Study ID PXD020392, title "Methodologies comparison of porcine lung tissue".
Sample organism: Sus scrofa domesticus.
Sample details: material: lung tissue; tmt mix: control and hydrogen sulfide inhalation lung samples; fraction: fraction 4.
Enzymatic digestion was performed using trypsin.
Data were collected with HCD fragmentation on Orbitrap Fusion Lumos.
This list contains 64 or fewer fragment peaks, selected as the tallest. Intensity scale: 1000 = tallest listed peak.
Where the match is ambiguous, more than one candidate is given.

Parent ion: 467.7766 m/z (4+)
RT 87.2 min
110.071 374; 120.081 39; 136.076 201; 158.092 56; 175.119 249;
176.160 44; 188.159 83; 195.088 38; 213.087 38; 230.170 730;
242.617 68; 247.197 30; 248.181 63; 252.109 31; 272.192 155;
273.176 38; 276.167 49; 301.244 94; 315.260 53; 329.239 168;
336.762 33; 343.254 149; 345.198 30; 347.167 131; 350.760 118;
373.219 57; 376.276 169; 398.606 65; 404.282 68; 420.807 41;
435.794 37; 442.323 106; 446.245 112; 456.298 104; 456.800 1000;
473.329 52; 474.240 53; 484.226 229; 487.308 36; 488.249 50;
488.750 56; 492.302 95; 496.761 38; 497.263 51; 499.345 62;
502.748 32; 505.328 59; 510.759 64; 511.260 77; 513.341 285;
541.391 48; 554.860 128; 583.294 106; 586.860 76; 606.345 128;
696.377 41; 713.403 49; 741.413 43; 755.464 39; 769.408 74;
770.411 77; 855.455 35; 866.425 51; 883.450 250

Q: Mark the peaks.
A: y1 175.119; y3 347.167; y4 484.226; y4^2+ 242.617; y5 583.294; y6 696.377; b1 343.254; b2^2+ 350.760; b4^2+ 456.800; b5^2+ 513.341; b6^2+ 586.860; y1-17 158.092; a1 315.260; int. HG 195.088; int. PD 213.087; immonium H 110.071; intact tag 230.170

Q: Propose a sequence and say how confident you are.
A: [TMT6plex]-LK[TMT6plex]PDIM[Oxidation]IVHGDR (99%)

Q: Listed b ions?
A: b1, b2, b4, b5 and b6.

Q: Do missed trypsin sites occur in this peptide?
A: No.

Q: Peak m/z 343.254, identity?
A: m/z 343.254 is b1: the first residue (L), charge 1+.